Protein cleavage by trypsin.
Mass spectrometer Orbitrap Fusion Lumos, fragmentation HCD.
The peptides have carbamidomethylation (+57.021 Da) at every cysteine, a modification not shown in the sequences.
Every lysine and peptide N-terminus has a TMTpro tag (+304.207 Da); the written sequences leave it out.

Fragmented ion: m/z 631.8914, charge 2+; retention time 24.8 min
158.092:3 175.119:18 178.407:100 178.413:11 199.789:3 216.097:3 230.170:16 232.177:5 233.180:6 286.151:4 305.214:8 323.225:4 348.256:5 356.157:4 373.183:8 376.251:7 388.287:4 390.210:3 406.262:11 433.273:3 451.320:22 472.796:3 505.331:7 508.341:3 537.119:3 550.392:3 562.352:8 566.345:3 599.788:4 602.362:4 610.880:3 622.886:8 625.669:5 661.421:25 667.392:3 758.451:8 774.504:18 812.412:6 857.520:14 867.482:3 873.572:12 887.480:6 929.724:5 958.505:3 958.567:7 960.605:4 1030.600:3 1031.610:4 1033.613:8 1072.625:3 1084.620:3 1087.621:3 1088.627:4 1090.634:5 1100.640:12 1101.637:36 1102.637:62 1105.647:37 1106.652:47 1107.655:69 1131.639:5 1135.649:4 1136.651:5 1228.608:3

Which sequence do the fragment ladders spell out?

Precursor record: m/z 631.8914 | charge 2+ | neutral mass 1261.768 Da.

y-ion series, C-terminus onward, starting at 19.018 (water plus a proton):
y1 175.119: +156.101 = R
y3 390.210: +215.091 = a gap that may be N + T, or Q + S (this step gives no order)
y5 602.362: +212.152 = a gap that may be L/I + V (this step gives no order)
y 758.451: +156.089 = a gap that may be R, or G + V (this step gives no order)
y 857.520: +99.069 = V
Intact peptide (MH+) less the final y ion: 405.26 = T with the terminal +304.21

The b series goes from the N-terminus, and its starting value is a proton (1.007):
b1 406.262: +405.255 = T with the terminal +304.21
b2 505.331: +99.069 = V
b3 562.352: +57.021 = G
b4 661.421: +99.069 = V
b5 774.504: +113.083 = L/I
b6 873.572: +99.068 = V
b7 960.605: +87.033 = S
The whole peptide (MH+ - H2O) lies 284.16 above the last b ion, matching a gap that may be Q + R (this step gives no order)

Given the precursor mass, the b ion at 960.605 and the y ion at 175.119 break bonds that are 128.06 apart: Q

TVGVLVSQR, calculated mass 1261.768 Da, is the peptide that was matched. Note that the steps do not separate L from I.

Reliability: 99%
Peaks accounted for: y1-NH3 = 158.092, y1 = 175.119, y2-NH3 = 286.151, tag ion = 305.214, y3-NH3 = 373.183, y3 = 390.210, b1 = 406.262, b2 = 505.331, b3 = 562.352, y5 = 602.362, parent-H2O++ = 622.886, b4 = 661.421, y7 = 758.451, b5 = 774.504, y8 = 857.520, b6 = 873.572, b7 = 960.605